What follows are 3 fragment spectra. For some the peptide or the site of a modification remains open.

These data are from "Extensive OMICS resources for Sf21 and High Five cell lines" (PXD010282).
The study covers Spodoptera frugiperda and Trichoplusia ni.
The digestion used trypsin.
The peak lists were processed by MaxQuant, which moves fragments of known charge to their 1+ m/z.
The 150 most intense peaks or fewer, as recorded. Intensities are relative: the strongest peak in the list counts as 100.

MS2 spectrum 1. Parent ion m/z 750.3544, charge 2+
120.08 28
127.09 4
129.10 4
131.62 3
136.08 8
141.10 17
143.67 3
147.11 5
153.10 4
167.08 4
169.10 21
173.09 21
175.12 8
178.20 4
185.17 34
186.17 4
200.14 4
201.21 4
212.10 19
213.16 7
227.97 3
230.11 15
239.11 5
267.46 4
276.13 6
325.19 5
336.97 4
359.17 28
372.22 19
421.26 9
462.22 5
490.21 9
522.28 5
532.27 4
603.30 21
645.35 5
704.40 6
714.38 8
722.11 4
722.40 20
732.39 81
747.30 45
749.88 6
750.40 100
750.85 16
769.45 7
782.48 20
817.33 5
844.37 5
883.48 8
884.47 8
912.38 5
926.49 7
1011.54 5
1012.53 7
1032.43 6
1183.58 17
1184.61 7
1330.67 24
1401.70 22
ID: unknown

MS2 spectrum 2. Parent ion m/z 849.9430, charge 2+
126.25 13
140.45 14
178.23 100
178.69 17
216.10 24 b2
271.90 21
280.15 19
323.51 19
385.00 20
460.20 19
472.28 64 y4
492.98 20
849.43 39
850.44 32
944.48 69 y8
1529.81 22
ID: NTLQNIAPNNFPIDK (confidence 0.60)

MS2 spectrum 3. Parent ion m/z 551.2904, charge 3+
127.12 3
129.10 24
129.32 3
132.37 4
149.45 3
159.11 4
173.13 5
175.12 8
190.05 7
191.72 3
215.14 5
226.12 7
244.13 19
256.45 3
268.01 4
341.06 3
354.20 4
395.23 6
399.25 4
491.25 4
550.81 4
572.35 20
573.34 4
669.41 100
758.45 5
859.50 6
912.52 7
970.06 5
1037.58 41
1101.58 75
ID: unidentified